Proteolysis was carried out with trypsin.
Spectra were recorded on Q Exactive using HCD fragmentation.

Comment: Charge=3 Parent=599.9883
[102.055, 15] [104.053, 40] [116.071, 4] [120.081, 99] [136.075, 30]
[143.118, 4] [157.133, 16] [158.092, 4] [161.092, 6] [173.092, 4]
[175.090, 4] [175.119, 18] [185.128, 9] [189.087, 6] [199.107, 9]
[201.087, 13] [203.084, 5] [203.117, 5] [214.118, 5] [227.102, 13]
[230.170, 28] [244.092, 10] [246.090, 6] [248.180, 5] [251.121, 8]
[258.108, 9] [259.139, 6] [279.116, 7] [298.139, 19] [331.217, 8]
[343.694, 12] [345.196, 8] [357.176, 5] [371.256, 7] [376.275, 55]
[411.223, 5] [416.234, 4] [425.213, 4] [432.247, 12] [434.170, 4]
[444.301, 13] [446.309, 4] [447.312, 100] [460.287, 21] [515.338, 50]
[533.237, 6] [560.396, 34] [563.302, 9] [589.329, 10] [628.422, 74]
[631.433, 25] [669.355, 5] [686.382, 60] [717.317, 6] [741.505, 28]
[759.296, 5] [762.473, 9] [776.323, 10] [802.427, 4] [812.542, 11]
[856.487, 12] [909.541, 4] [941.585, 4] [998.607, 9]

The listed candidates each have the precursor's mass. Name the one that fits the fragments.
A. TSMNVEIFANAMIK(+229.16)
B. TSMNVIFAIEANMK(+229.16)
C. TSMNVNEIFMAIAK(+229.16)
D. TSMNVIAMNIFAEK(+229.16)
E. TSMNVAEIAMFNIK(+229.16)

TSMNVNEIFMAIAK(+229.16), labeled C. b and y ions matched to peaks: 4 for A, 5 for B, 10 for C, 4 for D and 4 for E.

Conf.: 99%
Annotation:
102.055 → immonium E
104.053 → immonium M
120.081 → immonium F
161.092 → a2
189.087 → b2
230.170 → intact tag
357.176 → NEI internal
376.275 → y1
434.170 → b4
447.312 → y2
533.237 → b5
560.396 → y3
631.433 → y4
759.296 → b7-NH3
762.473 → y5
776.323 → b7
909.541 → y6